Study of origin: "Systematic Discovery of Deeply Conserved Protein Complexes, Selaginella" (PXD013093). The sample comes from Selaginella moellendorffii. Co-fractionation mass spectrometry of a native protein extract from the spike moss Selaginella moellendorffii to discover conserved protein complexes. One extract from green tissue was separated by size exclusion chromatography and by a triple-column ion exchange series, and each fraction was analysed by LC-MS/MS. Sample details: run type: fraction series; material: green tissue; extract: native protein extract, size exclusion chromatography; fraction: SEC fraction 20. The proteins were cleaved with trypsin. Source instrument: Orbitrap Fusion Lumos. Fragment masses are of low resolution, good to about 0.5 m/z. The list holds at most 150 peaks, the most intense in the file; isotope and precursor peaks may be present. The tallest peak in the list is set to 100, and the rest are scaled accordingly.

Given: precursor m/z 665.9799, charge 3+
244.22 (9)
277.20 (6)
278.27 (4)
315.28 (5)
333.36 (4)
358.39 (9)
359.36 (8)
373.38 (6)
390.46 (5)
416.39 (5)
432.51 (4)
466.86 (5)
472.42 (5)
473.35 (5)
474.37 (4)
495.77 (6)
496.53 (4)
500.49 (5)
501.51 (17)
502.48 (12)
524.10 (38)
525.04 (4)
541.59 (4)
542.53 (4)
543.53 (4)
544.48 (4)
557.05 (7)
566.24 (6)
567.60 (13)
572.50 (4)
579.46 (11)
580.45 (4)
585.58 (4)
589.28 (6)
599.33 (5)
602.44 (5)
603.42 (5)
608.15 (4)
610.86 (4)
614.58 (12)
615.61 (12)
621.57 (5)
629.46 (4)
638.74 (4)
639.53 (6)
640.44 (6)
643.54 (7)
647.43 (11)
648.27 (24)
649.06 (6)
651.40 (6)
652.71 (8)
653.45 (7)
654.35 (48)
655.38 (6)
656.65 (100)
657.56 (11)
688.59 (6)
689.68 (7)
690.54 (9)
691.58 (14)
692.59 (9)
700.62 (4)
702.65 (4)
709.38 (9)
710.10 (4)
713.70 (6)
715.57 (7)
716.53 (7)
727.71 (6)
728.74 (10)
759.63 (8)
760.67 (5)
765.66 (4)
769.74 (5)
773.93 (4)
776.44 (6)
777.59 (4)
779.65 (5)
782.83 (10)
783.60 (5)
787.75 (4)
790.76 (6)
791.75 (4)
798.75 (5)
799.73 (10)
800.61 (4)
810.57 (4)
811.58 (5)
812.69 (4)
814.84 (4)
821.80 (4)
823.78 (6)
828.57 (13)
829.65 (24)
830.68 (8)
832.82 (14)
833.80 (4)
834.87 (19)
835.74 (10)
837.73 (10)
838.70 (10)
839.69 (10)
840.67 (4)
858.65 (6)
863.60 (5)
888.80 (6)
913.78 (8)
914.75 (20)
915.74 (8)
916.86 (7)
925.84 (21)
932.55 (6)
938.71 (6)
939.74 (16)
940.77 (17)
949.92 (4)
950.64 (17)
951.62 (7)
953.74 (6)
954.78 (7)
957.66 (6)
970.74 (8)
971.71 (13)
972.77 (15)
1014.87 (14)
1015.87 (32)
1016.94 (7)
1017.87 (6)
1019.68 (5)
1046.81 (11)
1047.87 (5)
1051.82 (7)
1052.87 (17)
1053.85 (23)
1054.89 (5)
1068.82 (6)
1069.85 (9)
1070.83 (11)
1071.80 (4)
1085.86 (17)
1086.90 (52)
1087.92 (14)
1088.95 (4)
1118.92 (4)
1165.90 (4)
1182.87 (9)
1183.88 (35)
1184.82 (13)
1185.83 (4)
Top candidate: DHNDFFSSPQELFVWK
Chance of being right: 90%
Error: +0.8 ppm; Explained intensity: 9%; Measured neutral mass: 1994.918 Da; Stretches of unproven order: D1-F6, S8-L12
Labelled peaks:
  524.10 y8^2 or b9^2
  567.60 y9^2
  579.46 y4 or b10-18^2
  709.38 b12^2
  776.44 b6
  777.59 b6 13C
  782.83 b13^2
  832.82 b14^2
  925.84 b15^2